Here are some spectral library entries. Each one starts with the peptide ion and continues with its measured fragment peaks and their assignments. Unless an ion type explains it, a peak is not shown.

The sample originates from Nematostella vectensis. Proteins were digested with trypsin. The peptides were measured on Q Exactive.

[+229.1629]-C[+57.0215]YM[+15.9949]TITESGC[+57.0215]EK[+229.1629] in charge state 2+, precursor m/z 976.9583
230.1694: I = 100 (tag ion)
362.2045: I = 21 (a1)
376.2745: I = 29 (y1)
390.1995: I = 42 (b1)
505.3150: I = 10 (y2)
525.2676: I = 43 (a2)
553.2626: I = 23 (b2)
636.2990: I = 14 (b3-CH4SO)
665.3477: I = 6 (y3)
700.2970: I = 6 (b3)
722.3710: I = 8 (y4)
737.3484: I = 13 (b4-CH4SO)
809.3988: I = 18 (y5)
850.4298: I = 11 (b5-CH4SO)
938.4419: I = 12 (y6)
944.9617: I = 15 (precursor-CH4SO²⁺)
1039.4888: I = 26 (y7)
1152.5769: I = 12 (y8)
1253.6217: I = 10 (y9)
1336.6533: I = 8 (y10-CH4SO)
Posterior probability: 0.99

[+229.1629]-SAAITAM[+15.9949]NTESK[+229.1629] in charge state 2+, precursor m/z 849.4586
230.1691: I = 100 (tag ion)
317.2003: I = 18 (b1)
376.2739: I = 47 (y1)
388.2374: I = 24 (b2)
459.2741: I = 54 (b3)
463.3054: I = 24 (y2)
572.3585: I = 30 (b4)
592.3478: I = 10 (y3)
673.4048: I = 19 (b5)
744.4417: I = 13 (b6)
807.4379: I = 14 (y5)
890.4750: I = 16 (y6-CH4SO)
961.5090: I = 16 (y7-CH4SO)
1062.5580: I = 30 (y8-CH4SO)
1175.6426: I = 12 (y9-CH4SO)
Posterior probability: 0.99